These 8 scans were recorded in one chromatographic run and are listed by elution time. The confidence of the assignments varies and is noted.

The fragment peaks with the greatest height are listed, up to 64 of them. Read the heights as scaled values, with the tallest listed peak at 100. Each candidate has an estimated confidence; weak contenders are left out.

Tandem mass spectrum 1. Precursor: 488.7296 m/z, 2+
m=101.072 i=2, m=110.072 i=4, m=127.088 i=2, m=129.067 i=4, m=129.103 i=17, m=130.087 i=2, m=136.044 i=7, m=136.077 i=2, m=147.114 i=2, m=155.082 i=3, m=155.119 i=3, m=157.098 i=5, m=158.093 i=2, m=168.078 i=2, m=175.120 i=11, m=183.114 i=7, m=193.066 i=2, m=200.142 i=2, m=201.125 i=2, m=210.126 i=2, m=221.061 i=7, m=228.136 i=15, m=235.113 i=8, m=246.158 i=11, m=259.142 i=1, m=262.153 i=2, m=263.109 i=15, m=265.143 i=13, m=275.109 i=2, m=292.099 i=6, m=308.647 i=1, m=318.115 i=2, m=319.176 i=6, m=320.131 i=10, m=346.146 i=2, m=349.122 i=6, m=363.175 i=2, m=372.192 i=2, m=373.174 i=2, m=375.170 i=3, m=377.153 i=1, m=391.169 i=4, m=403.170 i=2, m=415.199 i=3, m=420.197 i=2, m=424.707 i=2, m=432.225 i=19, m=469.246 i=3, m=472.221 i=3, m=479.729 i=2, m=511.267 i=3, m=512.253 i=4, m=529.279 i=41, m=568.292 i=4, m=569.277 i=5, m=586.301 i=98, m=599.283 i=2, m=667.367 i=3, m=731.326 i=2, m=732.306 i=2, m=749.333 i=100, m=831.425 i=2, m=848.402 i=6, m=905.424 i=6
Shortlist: no confident match
Measured neutral mass: 975.445 Da

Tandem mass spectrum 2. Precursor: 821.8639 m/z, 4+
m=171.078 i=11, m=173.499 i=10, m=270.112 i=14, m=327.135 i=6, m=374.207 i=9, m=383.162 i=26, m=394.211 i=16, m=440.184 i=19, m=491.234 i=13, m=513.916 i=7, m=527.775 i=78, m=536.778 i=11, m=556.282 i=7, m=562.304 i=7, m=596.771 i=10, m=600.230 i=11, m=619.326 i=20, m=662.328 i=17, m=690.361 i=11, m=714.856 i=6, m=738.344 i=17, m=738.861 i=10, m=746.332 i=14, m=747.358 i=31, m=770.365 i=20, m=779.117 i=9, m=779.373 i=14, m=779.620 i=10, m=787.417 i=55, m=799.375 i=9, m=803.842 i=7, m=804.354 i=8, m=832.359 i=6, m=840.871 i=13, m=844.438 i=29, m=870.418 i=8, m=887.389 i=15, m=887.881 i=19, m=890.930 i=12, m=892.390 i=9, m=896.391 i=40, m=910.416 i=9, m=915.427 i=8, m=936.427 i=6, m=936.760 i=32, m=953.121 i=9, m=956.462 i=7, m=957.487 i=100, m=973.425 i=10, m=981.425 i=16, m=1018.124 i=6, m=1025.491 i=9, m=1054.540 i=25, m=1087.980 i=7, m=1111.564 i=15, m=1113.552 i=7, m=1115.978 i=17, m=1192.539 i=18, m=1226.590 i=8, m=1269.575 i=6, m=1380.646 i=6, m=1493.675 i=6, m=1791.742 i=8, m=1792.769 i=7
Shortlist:
1. GP(+15.99)AGPP(+15.99)GGPGDKGDP(+15.99)GEDGQP(+15.99)GPDGPP(+15.99)GPAGTTGQR - 35%
2. GP(+15.99)AGPPGGP(+15.99)GDKGDP(+15.99)GEDGQP(+15.99)GPDGPP(+15.99)GPAGTTGQR - 30%
3. another sequence or form - 35%
The doubt is over which residue is modified.
Measured neutral mass: 3283.426 Da
Fragment assignments (top candidate): 171.078 b2 | 270.112 PGD internal | 327.135 GPGD internal | 383.162 P(+15.99)GPD internal | 394.211 y8++ | 440.184 P(+15.99)GPDG internal | 491.234 b6-H2O | 527.775 y11++ | 556.282 y12++ | 562.304 y5 | 596.771 b14++ | 600.230 P(+15.99)GEDGQ internal | 619.326 y6 | 662.328 y14++ | 690.361 y7 | 738.344 y16-H2O++ | 738.861 y16-NH3++ | 746.332 b17++ | 747.358 y16++ | 787.417 y8 | 803.842 b18++ | 832.359 b19++ | 844.438 y9 | 887.389 b20-H2O++ | 887.881 b20-NH3++ | 892.390 b11 | 896.391 b20++ | 957.487 y10 | 981.425 b22++ | 1054.540 y11 | 1111.564 y12 | 1115.978 b25++ | 1192.539 b14 | 1226.590 y13 | 1380.646 y15 | 1493.675 y32++ | 1791.742 b20

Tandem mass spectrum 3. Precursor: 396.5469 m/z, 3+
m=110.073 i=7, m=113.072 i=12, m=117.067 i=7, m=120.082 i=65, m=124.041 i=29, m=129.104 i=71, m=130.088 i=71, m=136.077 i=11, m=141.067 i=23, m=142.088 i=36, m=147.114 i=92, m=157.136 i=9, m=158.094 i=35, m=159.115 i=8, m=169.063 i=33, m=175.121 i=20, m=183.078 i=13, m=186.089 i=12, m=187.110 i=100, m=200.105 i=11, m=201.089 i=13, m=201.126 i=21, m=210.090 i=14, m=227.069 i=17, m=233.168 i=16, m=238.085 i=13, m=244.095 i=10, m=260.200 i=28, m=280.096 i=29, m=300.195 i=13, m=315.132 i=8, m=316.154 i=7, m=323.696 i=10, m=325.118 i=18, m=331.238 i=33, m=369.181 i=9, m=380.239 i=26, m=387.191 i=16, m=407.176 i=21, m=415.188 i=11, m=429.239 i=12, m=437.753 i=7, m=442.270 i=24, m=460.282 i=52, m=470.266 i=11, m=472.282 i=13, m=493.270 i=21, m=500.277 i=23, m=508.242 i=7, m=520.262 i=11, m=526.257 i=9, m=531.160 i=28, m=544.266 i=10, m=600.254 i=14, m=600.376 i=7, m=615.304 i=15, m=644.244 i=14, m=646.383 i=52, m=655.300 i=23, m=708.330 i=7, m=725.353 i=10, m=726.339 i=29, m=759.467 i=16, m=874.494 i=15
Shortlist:
1. NAQDLK(+58.01)EAIK - 75%
2. another sequence or form - 25%
Measured neutral mass: 1186.619 Da
Fragment assignments: 129.104 y1-H2O | 130.088 y1-NH3 | 147.114 y1 | 158.094 a2 | 169.063 b2-NH3 | 186.089 b2 | 260.200 y2 | 315.132 AQD internal | 323.696 y5++ | 331.238 y3 | 369.181 K(+58.01)EA-H2O internal | 380.239 y6++ | 387.191 K(+58.01)EA internal | 429.239 y7-NH3++ | 437.753 y7++ | 442.270 y4-H2O | 460.282 y4 | 493.270 y8-NH3++ | 500.277 LK(+58.01)EA internal | 544.266 DLK(+58.01)E internal | 646.383 y5 | 759.467 y6 | 874.494 y7

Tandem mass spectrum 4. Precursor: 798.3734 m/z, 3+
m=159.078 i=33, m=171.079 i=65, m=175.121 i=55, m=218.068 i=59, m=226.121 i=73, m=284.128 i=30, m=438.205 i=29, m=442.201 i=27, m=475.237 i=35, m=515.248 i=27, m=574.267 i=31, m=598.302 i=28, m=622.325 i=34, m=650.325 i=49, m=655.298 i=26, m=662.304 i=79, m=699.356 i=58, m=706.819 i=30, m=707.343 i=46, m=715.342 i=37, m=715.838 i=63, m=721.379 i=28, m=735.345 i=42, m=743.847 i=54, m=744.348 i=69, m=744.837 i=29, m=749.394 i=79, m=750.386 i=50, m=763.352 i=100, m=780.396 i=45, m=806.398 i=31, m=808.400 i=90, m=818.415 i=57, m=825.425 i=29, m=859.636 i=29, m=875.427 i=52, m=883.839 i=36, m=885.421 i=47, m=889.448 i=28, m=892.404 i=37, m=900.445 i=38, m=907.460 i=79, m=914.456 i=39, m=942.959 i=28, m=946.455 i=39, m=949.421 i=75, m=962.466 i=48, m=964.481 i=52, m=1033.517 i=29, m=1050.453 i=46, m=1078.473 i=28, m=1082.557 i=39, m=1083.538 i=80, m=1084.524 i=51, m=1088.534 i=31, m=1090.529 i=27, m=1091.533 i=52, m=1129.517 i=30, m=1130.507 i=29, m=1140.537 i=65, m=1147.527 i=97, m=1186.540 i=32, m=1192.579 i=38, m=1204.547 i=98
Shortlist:
1. TGP(+15.99)P(+15.99)GPP(+15.99)GVVGPQGPTGETGPM(+15.99)GER - 25%
2. TGP(+15.99)P(+15.99)GPP(+15.99)GVVGPQGPTGETGP(+15.99)MGER - 10%
3. another sequence or form - 65%
The doubt is over which residue is modified.
Measured neutral mass: 2392.098 Da
Fragment assignments (top candidate): 159.078 b2 | 175.121 y1 | 284.128 GP(+15.99)P(+15.99) internal | 438.205 P(+15.99)GPP(+15.99)G internal | 442.201 b5 | 574.267 y11++ | 598.302 y6-CH4SO | 662.304 y6 | 699.356 y7-CH4SO | 706.819 y14-NH3++ | 715.342 y14++ | 715.838 y14++ isotope | 743.847 y15++ | 744.348 y15++ isotope | 763.352 y7 | 808.400 b9 | 885.421 y9-CH4SO | 889.448 b10-H2O | 892.404 y8 | 907.460 b10 | 949.421 y9 | 964.481 b11 | 1129.517 y11-H2O | 1130.507 y11-NH3 | 1147.527 y11 | 1186.540 y12-H2O | 1204.547 y12

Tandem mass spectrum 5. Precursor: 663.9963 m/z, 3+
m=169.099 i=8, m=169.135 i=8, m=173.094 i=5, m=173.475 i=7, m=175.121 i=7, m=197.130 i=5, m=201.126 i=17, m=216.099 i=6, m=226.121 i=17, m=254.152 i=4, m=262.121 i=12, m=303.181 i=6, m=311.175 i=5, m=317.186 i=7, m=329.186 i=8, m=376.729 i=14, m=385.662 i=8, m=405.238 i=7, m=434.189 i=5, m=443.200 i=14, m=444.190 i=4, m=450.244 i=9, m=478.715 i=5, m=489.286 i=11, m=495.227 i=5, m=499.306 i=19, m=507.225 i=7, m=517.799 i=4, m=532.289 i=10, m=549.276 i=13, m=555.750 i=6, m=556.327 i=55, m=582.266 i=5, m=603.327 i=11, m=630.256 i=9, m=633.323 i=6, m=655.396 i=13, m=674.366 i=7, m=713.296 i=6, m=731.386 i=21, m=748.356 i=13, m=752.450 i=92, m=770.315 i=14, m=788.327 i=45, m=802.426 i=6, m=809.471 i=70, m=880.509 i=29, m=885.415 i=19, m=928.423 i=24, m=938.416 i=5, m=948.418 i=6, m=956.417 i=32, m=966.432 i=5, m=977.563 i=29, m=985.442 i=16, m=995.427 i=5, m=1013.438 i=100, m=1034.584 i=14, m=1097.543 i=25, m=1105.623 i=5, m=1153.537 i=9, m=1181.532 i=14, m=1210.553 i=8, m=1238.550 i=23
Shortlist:
1. (+27.99)-SGDRGETGPAGPAGPVGPVGAR - 50%
2. S(+27.99)GDRGETGPAGPAGPVGPVGAR - 30%
3. another sequence or form - 20%
The doubt is over which residue is modified.
Measured neutral mass: 1988.967 Da
Fragment assignments (top candidate): 169.099 PA internal | 169.135 PV-CO internal | 175.121 y1 | 197.130 PV internal | 226.121 GPA internal | 254.152 GPV internal | 303.181 y3 | 311.175 GPVG internal | 376.729 y8++ | 385.662 b8-H2O++ | 405.238 y9++ | 434.189 b9-H2O++ | 444.190 b4 | 478.715 b10++ | 489.286 y11++ | 499.306 y5 | 507.225 b11++ | 517.799 y12++ | 555.750 b12++ | 556.327 y6 | 582.266 b13-H2O++ | 630.256 b6 | 655.396 y7 | 713.296 b7-H2O | 752.450 y8 | 770.315 b8-H2O | 788.327 b8 | 809.471 y9 | 880.509 y10 | 928.423 a10 | 938.416 b10-H2O | 956.417 b10 | 977.563 y11 | 985.442 a11 | 995.427 b11-H2O | 1013.438 b11 | 1034.584 y12 | 1105.623 y13 | 1153.537 a13 | 1181.532 b13 | 1210.553 a14 | 1238.550 b14

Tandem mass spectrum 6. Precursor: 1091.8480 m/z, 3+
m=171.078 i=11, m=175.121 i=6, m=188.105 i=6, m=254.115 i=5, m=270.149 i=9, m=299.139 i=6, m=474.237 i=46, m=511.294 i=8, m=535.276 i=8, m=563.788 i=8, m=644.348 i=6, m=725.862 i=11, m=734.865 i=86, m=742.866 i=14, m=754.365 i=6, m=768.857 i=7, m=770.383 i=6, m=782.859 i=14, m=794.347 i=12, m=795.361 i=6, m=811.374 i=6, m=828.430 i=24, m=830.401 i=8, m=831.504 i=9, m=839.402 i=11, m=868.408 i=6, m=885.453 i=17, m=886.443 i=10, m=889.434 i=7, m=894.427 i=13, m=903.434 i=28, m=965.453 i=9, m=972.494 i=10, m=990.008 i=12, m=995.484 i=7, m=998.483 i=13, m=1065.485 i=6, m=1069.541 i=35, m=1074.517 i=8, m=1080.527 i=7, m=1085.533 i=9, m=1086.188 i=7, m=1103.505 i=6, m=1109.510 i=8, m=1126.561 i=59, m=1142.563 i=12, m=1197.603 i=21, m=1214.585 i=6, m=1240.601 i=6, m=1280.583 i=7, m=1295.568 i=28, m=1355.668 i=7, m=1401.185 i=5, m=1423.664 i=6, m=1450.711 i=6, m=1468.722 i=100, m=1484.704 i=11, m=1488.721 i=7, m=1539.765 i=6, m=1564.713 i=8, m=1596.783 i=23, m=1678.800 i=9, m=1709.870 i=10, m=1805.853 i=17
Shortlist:
1. GPSGP(+15.99)P(+15.99)GP(+15.99)DGNKGEP(+15.99)GVLGAP(+15.99)GTAGPSGPSGLP(+15.99)GER - 15%
2. GP(+15.99)SGP(+15.99)P(+15.99)GPDGNKGEP(+15.99)GVLGAP(+15.99)GTAGPSGPSGLP(+15.99)GER - 10%
3. GP(+15.99)SGPP(+15.99)GP(+15.99)DGNKGEP(+15.99)GVLGAP(+15.99)GTAGPSGPSGLP(+15.99)GER - 10%
4. another sequence or form - 65%
The doubt is over which residue is modified.
Measured neutral mass: 3272.522 Da
Fragment assignments (top candidate): 171.078 GP(+15.99) internal | 175.121 y1 | 270.149 P(+15.99)GV internal | 299.139 b4 | 474.237 y4 | 511.294 P(+15.99)GVLGA internal | 535.276 y11++ | 563.788 y12++ | 644.348 y6 | 725.862 y16-H2O++ | 734.865 y16++ | 770.383 y17++ | 782.859 b17++ | 828.430 y8 | 830.401 b18-H2O++ | 839.402 b18++ | 885.453 y9 | 894.427 b20-H2O++ | 903.434 b20++ | 972.494 y10 | 990.008 y22++ | 1069.541 y11 | 1074.517 b24++ | 1086.188 parent-NH3+++ | 1109.510 b12 | 1126.561 y12 | 1197.603 y13 | 1295.568 b14 | 1355.668 y15 | 1450.711 y16-H2O | 1468.722 y16 | 1539.765 y17 | 1564.713 b17 | 1596.783 y18 | 1709.870 y19 | 1805.853 b20

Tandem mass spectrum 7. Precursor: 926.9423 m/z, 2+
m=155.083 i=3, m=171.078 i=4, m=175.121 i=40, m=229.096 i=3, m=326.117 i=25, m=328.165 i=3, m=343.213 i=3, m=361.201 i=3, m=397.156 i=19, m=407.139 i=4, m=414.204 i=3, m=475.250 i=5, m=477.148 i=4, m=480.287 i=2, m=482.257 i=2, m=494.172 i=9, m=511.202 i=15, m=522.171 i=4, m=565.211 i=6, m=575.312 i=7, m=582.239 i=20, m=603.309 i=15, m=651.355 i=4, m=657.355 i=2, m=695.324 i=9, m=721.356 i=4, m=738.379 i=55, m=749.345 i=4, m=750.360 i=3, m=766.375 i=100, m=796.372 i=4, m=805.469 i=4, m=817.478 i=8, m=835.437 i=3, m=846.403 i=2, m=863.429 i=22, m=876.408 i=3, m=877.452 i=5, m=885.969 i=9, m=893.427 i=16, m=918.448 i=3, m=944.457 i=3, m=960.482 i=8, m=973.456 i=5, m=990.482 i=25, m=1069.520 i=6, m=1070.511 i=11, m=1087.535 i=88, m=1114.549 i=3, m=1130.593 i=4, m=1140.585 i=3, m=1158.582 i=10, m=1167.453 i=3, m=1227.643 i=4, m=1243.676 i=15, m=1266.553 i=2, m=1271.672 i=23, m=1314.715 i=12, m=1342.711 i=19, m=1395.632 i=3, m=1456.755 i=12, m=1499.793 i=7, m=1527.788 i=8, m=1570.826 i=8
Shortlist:
1. RGFNQYPPPTLANAC(+47.98)R - 90%
Backbone bonds with an ion: 13 of 15 | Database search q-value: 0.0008 | Measured neutral mass: 1851.870 Da
Fragment assignments: 175.121 y1 | 326.117 y2 | 361.201 b3 | 397.156 y3 | 475.250 b4 | 480.287 PPTLA internal | 494.172 y4-NH3 | 511.202 y4 | 565.211 y5-NH3 | 575.312 a5 | 582.239 y5 | 603.309 b5 | 695.324 y6 | 738.379 a6 | 749.345 b6-NH3 | 766.375 b6 | 796.372 y7 | 835.437 a7 | 846.403 b7-NH3 | 863.429 b7 | 876.408 y8-NH3 | 893.427 y8 | 918.448 parent-NH3++ | 960.482 b8 | 973.456 y9-NH3 | 990.482 y9 | 1069.520 y10-H2O | 1070.511 y10-NH3 | 1087.535 y10 | 1130.593 a10 | 1140.585 b10-H2O | 1158.582 b10 | 1243.676 a11 | 1271.672 b11 | 1314.715 a12 | 1342.711 b12 | 1456.755 b13 | 1499.793 a14 | 1527.788 b14

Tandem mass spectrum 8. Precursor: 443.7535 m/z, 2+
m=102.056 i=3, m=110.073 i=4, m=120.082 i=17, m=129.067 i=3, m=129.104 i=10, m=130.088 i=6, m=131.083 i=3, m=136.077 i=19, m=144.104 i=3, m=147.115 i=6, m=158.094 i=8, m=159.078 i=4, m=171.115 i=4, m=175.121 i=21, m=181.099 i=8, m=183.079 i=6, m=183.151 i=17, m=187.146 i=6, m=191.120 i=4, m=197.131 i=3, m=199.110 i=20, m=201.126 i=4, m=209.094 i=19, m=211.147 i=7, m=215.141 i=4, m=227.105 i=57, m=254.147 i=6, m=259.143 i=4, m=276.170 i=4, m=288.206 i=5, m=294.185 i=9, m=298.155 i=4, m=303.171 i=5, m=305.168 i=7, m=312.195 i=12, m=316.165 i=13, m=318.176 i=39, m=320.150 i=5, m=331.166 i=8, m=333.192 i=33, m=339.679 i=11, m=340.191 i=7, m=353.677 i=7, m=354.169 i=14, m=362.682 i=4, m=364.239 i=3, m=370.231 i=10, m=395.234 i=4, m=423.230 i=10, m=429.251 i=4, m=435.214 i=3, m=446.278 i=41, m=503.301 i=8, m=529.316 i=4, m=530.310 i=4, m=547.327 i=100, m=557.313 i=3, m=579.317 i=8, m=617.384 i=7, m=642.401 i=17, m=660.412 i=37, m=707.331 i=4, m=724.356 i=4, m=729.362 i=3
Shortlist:
1. (+27.99)-TPLTIGTR - 85%
2. another sequence or form - 15%
Backbone bonds with an ion: 6 of 7 | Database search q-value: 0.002 | Measured neutral mass: 885.492 Da
Fragment assignments: 102.056 a1 | 131.083 GT-CO internal | 158.094 y1-NH3 | 159.078 GT internal | 171.115 IG internal | 175.121 y1 | 183.151 PL-CO internal | 187.146 LT-CO internal | 197.131 LT-H2O internal | 199.110 a2 | 209.094 b2-H2O | 211.147 PL internal | 215.141 LT internal | 227.105 b2 | 259.143 y2-NH3 | 276.170 y2 | 312.195 a3 | 316.165 y3-NH3 | 333.192 y3 | 340.191 b3 | 370.231 y7-H2O++ | 423.230 b4-H2O | 429.251 y4-NH3 | 446.278 y4 | 529.316 y5-H2O | 547.327 y5 | 642.401 y6-H2O | 660.412 y6

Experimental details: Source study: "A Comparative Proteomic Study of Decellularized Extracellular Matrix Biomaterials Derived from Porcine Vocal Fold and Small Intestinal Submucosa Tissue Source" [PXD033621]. The specimen is from Sus scrofa. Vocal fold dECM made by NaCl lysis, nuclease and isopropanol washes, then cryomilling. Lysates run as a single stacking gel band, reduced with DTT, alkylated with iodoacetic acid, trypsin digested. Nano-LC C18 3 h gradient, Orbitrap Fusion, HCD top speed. Experimental condition: material: small intestinal submucosa; treatment: decellularized (commercial). The proteins were cleaved with trypsin. Mass spectrometer: Orbitrap Fusion.